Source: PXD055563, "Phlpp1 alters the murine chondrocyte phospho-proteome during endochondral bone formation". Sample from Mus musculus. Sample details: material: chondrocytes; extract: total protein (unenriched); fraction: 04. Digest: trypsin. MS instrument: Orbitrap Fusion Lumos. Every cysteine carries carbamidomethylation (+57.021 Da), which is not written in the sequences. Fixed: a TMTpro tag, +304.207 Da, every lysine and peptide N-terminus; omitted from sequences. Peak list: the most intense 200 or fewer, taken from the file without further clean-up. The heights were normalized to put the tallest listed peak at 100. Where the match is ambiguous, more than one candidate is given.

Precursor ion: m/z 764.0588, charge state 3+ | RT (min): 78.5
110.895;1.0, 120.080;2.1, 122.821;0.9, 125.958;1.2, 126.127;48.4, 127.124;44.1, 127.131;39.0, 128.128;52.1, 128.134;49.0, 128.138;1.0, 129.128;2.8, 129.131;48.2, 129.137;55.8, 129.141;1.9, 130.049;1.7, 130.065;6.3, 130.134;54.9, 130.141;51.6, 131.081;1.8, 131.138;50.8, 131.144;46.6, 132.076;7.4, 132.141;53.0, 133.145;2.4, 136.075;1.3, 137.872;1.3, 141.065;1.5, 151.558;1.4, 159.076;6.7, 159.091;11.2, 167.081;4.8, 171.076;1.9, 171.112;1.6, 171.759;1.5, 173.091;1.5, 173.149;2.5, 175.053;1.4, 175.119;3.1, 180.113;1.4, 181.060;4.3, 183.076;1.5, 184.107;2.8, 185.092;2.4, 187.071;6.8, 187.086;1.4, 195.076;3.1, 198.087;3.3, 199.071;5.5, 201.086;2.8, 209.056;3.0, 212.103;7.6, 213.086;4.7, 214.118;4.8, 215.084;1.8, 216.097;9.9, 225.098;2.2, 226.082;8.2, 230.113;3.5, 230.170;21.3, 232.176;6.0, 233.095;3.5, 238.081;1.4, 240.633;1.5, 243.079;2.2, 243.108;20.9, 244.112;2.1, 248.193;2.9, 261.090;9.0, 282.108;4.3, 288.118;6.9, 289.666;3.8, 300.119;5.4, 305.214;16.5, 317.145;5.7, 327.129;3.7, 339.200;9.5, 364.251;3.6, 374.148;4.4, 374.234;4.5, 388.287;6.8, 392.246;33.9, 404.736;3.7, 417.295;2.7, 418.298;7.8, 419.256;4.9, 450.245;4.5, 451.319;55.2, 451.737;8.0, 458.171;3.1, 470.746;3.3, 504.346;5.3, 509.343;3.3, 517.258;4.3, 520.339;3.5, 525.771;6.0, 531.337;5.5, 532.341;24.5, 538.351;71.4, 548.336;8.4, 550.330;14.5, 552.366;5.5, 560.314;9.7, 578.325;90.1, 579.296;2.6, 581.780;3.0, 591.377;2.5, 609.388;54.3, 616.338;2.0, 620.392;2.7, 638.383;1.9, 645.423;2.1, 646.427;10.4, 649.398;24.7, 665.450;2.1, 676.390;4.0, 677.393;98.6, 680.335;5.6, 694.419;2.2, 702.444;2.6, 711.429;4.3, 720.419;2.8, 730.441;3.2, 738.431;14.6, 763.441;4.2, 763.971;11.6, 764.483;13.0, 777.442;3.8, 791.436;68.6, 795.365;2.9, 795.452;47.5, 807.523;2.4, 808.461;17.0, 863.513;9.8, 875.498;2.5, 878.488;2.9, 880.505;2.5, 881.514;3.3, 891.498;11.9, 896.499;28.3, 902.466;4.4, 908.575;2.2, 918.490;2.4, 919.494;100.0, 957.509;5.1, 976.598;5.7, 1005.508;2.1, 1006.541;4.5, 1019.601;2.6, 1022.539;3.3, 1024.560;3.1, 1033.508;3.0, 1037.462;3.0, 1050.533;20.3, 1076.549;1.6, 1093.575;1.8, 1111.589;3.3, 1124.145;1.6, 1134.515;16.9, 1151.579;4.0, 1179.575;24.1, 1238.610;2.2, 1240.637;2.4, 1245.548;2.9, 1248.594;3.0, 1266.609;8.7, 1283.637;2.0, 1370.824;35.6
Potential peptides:
1) SWVNQMESQTGEASK - 99%
Modified residues: only the fixed ones
Elemental formula: C85[13C]14H158N22[15N]4O33S
Precursor mass error: -0.5 ppm
Bond coverage: 14 of 14
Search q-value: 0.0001
Taxon: Mus musculus
Order not fixed by the main ion series: none
Marked peaks:
  126.127 reporter
  127.124 reporter
  127.131 reporter
  128.128 reporter
  128.134 reporter
  128.138 reporter
  129.128 reporter
  129.131 reporter
  129.137 reporter
  129.141 reporter
  130.134 reporter
  130.141 reporter
  131.081 internal TG-CO
  131.138 reporter
  131.144 reporter
  132.141 reporter
  133.145 reporter
  141.065 internal TG-H2O
  159.076 internal TG
  159.091 W immonium
  173.091 internal EA-CO
  183.076 internal EA-H2O
  187.071 internal GE
  198.087 internal SQ-H2O
  201.086 internal EA
  212.103 internal QT-H2O
  214.118 internal VN
  216.097 internal SQ
  230.113 internal QT
  233.095 internal ME-CO
  243.079 internal ME-H2O
  243.108 internal NQ
  244.112 internal NQ iso1
  261.090 internal ME
  288.118 internal TGE
  305.214 whole tag
  317.145 internal SQT
  364.251 a1
  374.148 internal NQM
  392.246 b1
  451.319 y1
  520.339 y2-H2O
  538.351 y2
  550.330 a2
  560.314 b2-H2O
  578.325 b2
  591.377 y3-H2O
  609.388 y3
  649.398 a3
  677.393 b3
  720.419 y4-H2O
  738.431 y4
  763.441 a4
  777.442 y5-H2O
  791.436 b4
  795.452 y5
  878.488 y6-H2O
  891.498 a5
  896.499 y6
  902.466 b5-NH3
  919.494 b5
  1006.541 y7-H2O
  1022.539 a6
  1024.560 y7
  1033.508 b6-NH3
  1050.533 b6
  1093.575 y8-H2O
  1111.589 y8
  1151.579 a7
  1179.575 b7
  1238.610 a8
  1240.637 y9
  1248.594 b8-H2O
  1266.609 b8
Looks chimeric with: LNPTWNQPNQDTEAGFR/3 at m/z 764.72, with y1 175.119, y4 450.245, b2 532.341, y6 680.335, b4 730.441, y7 795.365, y9 1037.462, y10 1134.515